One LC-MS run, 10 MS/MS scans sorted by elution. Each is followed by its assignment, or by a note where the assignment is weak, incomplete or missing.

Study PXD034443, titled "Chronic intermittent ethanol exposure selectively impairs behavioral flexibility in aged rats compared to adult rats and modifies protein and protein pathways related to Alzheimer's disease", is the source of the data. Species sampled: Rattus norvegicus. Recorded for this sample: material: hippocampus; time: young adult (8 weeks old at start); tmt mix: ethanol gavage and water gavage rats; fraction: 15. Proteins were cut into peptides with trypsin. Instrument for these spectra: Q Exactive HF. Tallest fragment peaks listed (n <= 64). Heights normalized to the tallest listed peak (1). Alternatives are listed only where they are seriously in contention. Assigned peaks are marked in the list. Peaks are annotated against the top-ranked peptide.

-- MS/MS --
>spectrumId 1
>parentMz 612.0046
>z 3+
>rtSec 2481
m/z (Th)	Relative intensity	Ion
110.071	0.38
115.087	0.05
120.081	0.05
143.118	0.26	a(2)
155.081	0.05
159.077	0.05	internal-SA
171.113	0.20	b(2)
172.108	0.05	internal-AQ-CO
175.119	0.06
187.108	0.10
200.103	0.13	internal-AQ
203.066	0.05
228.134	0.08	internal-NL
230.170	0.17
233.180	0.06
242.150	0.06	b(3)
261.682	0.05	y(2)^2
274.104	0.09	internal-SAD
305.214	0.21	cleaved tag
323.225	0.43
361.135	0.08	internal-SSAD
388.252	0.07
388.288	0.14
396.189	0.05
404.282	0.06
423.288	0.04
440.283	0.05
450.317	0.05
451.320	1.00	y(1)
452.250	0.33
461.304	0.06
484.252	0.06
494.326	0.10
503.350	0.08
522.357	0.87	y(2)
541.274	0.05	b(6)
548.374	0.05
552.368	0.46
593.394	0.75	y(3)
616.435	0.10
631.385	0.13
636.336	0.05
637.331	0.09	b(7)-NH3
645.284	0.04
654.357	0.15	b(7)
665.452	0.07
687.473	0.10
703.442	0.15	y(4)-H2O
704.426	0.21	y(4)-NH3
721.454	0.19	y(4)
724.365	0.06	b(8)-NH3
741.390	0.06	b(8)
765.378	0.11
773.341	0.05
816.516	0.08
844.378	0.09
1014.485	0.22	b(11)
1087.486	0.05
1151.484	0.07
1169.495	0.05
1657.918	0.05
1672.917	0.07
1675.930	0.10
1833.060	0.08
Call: AVAQGNLSSADVQAAK(tmtpro)
Conf.: 99%
Also possible: none
PTMs: a TMTpro tag on K16
Calculated monoisotopic mass: 1832.9917 Da
Intensity explained: 54%
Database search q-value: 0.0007
Protein match: Cytochrome b-c1 complex subunit 2, mitochondrial (Uqcrc2, P32551)
Taxon: Rattus norvegicus
Order not shown by the fragments: A1-V2, Q4-N6, S9-D11

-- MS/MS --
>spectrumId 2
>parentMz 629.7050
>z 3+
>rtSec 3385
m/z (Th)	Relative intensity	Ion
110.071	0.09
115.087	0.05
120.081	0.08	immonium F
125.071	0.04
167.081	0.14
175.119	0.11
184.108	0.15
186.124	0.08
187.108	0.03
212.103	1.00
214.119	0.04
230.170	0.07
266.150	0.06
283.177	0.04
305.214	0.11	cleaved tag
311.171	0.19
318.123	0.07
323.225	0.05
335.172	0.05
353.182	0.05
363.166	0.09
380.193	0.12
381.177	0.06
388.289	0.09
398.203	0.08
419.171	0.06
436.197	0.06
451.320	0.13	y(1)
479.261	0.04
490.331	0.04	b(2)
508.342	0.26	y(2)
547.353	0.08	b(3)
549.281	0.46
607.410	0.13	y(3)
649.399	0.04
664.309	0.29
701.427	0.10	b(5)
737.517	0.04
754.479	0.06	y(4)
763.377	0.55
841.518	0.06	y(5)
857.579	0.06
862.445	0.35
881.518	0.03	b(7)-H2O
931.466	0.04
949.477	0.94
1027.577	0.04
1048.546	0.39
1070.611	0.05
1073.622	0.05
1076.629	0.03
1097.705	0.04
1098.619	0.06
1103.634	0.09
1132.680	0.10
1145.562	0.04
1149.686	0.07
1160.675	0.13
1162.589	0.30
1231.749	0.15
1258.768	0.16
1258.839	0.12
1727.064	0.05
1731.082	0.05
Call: K(tmtpro)GGPGPTFSFVGK(tmtpro)
Conf.: 75%
Also possible: (tmtpro)-KGGPGPTFSFVGK(tmtpro) - 15%
The doubt is over which residue is modified.
Protein match: RCG51149 (Trir, A6IY38)
Taxon: Rattus norvegicus

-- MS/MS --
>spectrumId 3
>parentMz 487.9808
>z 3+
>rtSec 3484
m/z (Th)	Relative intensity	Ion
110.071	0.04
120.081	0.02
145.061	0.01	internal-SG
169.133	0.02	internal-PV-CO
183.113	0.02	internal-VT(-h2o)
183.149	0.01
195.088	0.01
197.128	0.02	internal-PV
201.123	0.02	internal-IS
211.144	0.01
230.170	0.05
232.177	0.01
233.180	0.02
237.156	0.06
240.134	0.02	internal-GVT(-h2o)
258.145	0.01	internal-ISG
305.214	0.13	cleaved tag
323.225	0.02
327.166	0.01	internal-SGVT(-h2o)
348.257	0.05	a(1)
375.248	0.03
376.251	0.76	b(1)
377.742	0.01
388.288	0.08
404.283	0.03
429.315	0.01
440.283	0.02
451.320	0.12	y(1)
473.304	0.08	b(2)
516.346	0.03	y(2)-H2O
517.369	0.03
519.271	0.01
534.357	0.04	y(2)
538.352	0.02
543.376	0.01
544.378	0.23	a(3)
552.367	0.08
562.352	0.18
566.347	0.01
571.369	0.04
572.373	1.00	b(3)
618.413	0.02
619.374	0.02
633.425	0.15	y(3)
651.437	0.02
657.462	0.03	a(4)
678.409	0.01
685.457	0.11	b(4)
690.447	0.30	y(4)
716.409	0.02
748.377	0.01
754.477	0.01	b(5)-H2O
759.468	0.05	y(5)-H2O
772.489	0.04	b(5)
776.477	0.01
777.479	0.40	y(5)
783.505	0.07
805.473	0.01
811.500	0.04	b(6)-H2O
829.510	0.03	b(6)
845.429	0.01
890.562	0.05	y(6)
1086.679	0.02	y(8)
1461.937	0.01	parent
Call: (tmtpro)-APVISGVT(-h2o)K(tmtpro)
Conf.: 85%
Also possible: none
PTMs: a TMTpro tag on the N-terminus, dehydration on T8 and a TMTpro tag on K9
Calculated monoisotopic mass: 1460.9212 Da
Intensity explained: 79%
Protein match: Tubulin polymerization-promoting protein (Tppp, D3ZQL7)
Taxon: Rattus norvegicus
Order not shown by the fragments: none

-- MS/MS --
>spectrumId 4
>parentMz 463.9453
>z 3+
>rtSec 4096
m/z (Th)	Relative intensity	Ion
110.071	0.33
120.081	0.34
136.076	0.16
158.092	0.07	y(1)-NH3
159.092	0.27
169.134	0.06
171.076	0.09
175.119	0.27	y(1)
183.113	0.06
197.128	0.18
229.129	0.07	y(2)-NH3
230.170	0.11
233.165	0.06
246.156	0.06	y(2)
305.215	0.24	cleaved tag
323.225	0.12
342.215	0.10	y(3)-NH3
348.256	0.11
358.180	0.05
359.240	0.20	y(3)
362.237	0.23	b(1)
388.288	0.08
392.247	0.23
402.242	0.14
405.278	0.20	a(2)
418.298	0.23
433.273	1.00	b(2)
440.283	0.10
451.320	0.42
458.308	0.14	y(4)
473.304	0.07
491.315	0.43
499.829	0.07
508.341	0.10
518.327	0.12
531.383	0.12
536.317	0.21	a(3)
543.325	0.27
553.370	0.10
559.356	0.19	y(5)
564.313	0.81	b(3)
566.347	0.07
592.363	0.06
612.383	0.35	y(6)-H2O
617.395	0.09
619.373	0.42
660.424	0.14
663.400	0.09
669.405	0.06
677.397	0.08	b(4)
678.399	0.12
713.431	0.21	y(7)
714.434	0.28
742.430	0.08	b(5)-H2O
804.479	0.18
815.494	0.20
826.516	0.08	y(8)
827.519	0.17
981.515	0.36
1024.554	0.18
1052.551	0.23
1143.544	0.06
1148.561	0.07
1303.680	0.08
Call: (tmtpro)-GAMLT(-h2o)ATVLAR
Conf.: 70%
Also possible: (tmtpro)-GAMLTAT(-h2o)VLAR - 10%
The doubt is over which residue is modified.

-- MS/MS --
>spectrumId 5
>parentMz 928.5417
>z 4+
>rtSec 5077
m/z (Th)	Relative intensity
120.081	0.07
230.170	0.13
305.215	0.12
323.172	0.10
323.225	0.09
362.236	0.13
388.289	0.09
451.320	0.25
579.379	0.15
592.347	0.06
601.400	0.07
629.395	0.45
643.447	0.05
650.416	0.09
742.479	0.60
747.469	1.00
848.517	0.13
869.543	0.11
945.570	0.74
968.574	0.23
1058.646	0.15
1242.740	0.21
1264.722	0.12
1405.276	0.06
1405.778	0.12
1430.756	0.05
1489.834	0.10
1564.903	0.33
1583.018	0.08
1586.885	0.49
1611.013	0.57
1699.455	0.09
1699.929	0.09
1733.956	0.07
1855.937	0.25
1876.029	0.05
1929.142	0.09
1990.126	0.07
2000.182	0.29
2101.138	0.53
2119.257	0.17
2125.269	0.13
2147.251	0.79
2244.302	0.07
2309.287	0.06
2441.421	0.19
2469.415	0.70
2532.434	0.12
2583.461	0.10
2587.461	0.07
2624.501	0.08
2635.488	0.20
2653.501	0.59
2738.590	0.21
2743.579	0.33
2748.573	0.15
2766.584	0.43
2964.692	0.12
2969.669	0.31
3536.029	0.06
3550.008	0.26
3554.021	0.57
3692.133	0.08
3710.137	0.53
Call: no confident match

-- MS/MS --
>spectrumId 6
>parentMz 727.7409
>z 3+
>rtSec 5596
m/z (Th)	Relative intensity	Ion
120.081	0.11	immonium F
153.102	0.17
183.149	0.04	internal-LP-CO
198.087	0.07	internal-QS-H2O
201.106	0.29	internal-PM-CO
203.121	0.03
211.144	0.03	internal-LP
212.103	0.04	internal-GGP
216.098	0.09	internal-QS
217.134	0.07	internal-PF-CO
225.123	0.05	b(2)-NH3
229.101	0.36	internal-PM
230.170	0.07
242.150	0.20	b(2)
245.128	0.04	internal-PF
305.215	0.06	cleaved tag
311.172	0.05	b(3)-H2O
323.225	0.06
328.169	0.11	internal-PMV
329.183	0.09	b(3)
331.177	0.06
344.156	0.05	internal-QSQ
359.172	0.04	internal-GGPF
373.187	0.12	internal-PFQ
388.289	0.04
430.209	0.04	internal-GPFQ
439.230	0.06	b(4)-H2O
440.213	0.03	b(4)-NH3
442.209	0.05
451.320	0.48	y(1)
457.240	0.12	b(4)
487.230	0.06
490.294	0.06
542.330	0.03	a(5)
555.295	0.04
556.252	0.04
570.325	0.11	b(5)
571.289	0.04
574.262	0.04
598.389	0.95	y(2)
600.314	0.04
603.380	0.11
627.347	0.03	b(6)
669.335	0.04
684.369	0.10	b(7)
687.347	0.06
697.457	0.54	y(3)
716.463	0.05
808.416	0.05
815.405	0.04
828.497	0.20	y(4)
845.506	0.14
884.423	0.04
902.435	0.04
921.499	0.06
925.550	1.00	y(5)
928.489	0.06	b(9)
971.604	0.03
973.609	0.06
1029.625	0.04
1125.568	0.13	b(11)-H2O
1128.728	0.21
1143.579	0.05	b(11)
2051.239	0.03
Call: IQSQIGGPFQSLPMVFK(tmtpro)
Conf.: 99%
Also possible: none
PTMs: a TMTpro tag on K17
Calculated monoisotopic mass: 2180.1988 Da
Intensity explained: 77%
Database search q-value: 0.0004
Order not shown by the fragments: I1-Q2, P8-F9, Q10-S11

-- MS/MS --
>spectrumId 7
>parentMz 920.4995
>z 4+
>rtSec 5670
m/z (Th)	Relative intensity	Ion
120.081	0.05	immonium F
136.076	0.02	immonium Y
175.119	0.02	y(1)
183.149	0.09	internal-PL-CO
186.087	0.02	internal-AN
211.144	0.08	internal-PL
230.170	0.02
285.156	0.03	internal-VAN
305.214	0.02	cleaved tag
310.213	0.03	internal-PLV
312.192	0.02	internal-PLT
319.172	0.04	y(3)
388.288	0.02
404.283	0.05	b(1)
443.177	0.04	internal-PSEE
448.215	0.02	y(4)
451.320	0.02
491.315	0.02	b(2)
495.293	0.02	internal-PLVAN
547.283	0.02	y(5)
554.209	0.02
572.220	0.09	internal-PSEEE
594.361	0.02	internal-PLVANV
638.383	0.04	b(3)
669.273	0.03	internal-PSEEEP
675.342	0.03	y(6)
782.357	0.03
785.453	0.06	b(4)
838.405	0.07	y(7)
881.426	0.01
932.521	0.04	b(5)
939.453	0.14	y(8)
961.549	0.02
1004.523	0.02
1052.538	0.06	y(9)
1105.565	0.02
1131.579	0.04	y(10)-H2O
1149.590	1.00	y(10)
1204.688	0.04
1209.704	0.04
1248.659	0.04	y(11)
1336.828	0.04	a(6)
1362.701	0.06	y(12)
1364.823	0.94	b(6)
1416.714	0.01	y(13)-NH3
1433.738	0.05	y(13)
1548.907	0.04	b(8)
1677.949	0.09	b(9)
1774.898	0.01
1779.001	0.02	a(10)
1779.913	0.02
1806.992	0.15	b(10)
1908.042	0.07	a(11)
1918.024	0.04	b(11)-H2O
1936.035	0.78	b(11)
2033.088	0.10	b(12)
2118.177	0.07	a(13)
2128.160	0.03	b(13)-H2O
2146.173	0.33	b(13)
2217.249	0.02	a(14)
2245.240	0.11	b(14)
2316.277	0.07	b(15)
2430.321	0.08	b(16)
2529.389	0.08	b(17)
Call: (tmtpro)-VSFFFK(tmtpro)PSEEEPLVANVPLTYQVEGSR as its M+1 isotope
Conf.: 99%
Also possible: none
PTMs: a TMTpro tag on the N-terminus and a TMTpro tag on K6
Calculated monoisotopic mass: 3676.9638 Da
Intensity explained: 95%
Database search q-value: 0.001
Order not shown by the fragments: P7-S8, G25-S26

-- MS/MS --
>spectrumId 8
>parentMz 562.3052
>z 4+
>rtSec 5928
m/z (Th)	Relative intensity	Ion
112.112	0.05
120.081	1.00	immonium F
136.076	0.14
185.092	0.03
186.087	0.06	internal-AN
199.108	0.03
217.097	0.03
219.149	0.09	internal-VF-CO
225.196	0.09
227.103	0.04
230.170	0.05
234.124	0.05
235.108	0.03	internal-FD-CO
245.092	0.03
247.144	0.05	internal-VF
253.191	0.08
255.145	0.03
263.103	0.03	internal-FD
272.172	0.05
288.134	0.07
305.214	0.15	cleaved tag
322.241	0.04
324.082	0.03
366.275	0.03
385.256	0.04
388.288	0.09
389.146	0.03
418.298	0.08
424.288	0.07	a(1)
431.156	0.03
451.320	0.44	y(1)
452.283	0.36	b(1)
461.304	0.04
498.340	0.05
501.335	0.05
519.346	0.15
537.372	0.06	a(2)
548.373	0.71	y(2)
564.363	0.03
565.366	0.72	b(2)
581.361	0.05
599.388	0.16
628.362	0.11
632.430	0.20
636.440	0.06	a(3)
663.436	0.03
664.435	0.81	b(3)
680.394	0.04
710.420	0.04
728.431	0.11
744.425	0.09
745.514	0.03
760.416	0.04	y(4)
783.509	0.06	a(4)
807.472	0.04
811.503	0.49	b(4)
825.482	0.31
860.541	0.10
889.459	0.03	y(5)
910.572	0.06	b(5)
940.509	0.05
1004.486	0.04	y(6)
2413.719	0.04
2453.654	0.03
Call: (tmtpro)-FLVFVANFDEN(-nh3)DPK(tmtpro)
Conf.: 60%
Also possible: none

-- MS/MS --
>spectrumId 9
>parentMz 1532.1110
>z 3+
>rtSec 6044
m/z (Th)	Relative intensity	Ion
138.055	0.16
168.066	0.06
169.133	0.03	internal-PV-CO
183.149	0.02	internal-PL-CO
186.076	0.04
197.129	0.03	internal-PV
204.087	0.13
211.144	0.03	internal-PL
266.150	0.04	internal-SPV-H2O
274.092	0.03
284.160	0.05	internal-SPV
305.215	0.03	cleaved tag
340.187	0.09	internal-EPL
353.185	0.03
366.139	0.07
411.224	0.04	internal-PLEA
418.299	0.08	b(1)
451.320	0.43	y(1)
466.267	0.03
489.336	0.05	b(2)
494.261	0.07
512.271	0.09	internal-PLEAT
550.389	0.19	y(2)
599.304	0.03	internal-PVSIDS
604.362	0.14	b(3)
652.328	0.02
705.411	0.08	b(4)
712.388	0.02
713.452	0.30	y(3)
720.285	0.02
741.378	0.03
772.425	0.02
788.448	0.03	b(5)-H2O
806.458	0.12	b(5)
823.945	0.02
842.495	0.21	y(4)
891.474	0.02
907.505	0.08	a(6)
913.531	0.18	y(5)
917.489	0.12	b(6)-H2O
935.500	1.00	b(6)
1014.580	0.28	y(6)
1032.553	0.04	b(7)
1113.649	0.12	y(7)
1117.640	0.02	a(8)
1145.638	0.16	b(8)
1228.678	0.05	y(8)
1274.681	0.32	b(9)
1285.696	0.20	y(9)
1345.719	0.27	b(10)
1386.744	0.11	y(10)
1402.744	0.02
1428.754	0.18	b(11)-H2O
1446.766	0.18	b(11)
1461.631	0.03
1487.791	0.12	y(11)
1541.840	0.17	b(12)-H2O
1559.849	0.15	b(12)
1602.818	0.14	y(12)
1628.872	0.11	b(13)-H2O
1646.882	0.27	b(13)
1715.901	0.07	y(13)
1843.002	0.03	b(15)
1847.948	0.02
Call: (tmtpro)-LADTTEPLEATLSPVSIDSAASGDTMLDTTGDVTAEYVK(tmtpro) as its M+1 isotope
Conf.: 99%
Also possible: none
PTMs: a TMTpro tag on the N-terminus and a TMTpro tag on K39
Calculated monoisotopic mass: 4592.3076 Da
Intensity explained: 88%
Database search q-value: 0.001
Protein match: Lethal(2) giant larvae protein homolog 1 (Llgl1, G3V6I1)
Taxon: Rattus norvegicus
Order not shown by the fragments: P14-V15, S16-M26

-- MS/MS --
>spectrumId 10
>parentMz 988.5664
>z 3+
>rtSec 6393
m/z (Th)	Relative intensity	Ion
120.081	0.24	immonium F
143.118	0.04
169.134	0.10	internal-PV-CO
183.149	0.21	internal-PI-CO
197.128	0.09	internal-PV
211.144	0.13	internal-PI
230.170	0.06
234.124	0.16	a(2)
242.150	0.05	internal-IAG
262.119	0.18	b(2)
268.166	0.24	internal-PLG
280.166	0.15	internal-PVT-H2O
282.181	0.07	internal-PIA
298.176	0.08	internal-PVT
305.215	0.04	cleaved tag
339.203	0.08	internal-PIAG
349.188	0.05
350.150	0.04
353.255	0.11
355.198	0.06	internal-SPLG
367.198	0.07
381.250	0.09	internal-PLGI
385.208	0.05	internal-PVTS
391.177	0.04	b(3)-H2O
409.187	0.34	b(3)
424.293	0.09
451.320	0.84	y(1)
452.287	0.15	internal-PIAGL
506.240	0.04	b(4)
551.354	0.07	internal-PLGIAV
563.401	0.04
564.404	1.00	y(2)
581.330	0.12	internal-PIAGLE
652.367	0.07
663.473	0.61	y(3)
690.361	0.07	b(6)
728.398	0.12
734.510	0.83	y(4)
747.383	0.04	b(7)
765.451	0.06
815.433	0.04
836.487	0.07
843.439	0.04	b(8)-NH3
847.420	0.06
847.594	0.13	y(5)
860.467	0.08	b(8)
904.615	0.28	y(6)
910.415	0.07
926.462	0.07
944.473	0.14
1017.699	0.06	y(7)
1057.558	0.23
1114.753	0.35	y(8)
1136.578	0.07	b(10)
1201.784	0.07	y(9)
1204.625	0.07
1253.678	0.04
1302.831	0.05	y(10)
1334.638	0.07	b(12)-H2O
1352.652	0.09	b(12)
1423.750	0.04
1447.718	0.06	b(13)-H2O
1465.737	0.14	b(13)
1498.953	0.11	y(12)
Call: NFFPIAGLEFSELPVTSPLGIAVIK(tmtpro)
Conf.: 99%
Also possible: none
PTMs: a TMTpro tag on K25
Calculated monoisotopic mass: 2962.6744 Da
Intensity explained: 83%
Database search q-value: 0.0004
Protein match: Dmx-like 2 (Dmxl2, F1M3W5)
Taxon: Rattus norvegicus
Order not shown by the fragments: N1-F2, I5-A6, E9-F10, S11-E12, P14-V15